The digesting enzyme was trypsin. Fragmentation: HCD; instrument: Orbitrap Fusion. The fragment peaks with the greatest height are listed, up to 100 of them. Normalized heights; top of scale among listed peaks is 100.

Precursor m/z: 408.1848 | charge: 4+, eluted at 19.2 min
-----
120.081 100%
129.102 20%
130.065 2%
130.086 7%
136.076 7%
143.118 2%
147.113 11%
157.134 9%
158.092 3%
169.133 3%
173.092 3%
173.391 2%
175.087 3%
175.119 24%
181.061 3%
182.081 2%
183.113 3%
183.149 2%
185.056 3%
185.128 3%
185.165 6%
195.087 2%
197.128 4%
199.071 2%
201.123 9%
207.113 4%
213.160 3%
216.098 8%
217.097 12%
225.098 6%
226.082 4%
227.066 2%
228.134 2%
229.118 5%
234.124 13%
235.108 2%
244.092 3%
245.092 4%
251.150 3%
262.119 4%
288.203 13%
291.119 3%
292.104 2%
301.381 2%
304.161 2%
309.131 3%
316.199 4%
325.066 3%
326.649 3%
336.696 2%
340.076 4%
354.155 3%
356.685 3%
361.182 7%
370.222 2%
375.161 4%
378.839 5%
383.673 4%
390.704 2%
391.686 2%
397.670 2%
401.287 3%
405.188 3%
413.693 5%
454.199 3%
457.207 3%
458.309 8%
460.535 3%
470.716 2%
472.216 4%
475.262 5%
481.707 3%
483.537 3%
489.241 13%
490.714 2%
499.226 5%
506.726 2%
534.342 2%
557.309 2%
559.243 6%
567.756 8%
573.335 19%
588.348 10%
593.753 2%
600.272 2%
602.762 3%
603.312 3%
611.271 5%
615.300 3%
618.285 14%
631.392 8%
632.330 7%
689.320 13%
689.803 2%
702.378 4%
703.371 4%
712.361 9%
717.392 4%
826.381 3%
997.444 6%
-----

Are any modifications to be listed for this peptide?
None.

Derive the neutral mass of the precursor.
M = (m/z − 1.00728) × 4 = 1628.710 Da.

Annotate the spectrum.
175.119 y1 +R; 304.161 y2 +E; 361.182 y3 +G; 489.241 y4 +Q; 618.285 y5 +E; 689.320 y6 +A; 826.381 y7 +H; 413.693 y7^2; 470.716 y8^2 +N; 997.444 y9 +G; 499.226 y9^2; 567.756 y10^2 +H; 378.839 y10^3; 611.271 y11^2 +S; 262.119 b2 +FN; 506.726 b9^2; 158.092 y1-NH3; 472.216 y4-NH3; 600.272 y5-H2O; 490.714 y9-NH3^2; 559.243 y10-NH3^2; 602.762 y11-NH3^2; 245.092 b2-NH3; 234.124 a2; 195.087 int HG; 207.113 int FS-CO; 217.097 int FS-H2O; 225.098 int SH; 235.108 int FS; 309.131 int HGN; 120.081 imm. F

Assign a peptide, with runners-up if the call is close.
FNFSHGNHAEQGER 99%